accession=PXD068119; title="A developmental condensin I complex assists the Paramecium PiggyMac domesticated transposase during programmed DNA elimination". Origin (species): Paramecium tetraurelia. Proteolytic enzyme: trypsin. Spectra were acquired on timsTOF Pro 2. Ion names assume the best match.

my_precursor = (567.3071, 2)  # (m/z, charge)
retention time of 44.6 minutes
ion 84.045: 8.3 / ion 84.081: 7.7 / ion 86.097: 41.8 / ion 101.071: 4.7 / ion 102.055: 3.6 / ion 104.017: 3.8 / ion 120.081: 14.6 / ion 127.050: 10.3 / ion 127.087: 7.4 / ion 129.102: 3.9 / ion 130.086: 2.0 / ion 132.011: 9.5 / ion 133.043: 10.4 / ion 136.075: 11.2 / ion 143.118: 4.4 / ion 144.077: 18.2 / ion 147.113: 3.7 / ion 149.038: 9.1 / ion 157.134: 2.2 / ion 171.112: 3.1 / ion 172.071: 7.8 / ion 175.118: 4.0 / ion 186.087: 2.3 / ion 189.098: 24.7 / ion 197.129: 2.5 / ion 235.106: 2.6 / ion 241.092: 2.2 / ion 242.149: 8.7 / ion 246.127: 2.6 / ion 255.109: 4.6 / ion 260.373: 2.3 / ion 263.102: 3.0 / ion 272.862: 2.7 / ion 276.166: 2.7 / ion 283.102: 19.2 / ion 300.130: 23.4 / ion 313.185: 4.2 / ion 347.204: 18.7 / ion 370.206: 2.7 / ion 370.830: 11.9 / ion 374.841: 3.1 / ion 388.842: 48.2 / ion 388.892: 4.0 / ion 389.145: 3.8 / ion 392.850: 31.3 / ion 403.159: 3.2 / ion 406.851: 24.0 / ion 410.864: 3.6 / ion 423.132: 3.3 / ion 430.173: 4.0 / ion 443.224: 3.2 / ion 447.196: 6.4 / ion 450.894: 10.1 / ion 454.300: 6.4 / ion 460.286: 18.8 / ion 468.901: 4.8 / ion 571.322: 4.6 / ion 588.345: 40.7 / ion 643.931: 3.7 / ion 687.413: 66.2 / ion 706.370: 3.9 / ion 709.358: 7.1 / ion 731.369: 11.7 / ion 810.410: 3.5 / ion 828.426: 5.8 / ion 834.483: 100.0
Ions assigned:
ion	m/z
y1	175.118
y2	276.166
y3	347.204
y4	460.286
y5	588.345
y6	687.413
y7	834.483
b1	172.071
b2	300.130
b3	447.196
y5-NH3	571.322
b2-NH3	283.102
b3-NH3	430.173
a1	144.077
internal-QI	242.149
internal-QIA	313.185
imm Q-NH3	84.045
imm L/I	86.097
imm Q	101.071
imm F	120.081
Best hit: [Carbamidomethyl]-NQFVQIATR
Probability correct: 0.85
PTMs: carbamidomethylation on the N-terminus | Elemental formula: C49H80N16O15 | Monoisotopic mass: 1132.5989 Da | Explained intensity: 55% | Bonds covered: 8 of 8 | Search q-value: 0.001 | From protein: Chromosome undetermined scaffold_95, whole genome shotgun sequence (KdC3, Q3SE04) | Protein positions: 72-80 | Species: Paramecium tetraurelia | Precursor neutral mass: 1132.600 Da